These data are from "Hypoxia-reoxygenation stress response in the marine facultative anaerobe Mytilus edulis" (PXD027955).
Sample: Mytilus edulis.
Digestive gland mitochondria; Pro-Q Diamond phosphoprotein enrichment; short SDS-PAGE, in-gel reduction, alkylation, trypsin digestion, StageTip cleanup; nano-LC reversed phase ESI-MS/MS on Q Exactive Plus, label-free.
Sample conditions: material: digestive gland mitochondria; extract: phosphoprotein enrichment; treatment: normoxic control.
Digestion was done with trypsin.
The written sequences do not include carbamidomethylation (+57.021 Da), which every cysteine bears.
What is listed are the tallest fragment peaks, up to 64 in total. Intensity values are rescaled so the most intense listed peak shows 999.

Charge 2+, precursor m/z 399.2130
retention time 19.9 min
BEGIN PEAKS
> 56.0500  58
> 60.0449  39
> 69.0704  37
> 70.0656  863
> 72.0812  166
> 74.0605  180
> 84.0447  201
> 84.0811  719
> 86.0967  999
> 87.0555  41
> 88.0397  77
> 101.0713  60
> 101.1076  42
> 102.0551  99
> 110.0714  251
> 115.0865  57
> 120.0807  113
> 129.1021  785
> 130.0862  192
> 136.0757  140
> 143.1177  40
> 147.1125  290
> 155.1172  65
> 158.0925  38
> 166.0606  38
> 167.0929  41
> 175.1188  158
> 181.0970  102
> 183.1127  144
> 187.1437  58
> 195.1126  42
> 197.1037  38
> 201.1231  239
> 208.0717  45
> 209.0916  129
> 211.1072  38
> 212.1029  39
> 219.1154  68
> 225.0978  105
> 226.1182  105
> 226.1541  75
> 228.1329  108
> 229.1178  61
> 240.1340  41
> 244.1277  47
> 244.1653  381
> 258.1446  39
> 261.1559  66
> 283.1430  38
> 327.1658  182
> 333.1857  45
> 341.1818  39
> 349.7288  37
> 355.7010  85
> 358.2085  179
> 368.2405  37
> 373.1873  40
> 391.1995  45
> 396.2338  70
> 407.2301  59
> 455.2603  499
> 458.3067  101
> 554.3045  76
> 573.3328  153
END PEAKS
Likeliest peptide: SHDLGIR
Confidence in the match: fairly high
Modifications: none
Molecular formula: C33H56N12O11
Error: -9.6 ppm
Bond coverage: 4 of 6
Order not fixed by the main ion series: L4-I6
Assignments:
175.1188  y1
458.3067  y4
573.3328  y5
355.7010  y6++
225.0978  b2
158.0925  y1-NH3
60.0449  a1
197.1037  a2
86.0967  immonium L/I
88.0397  immonium D
110.0714  immonium H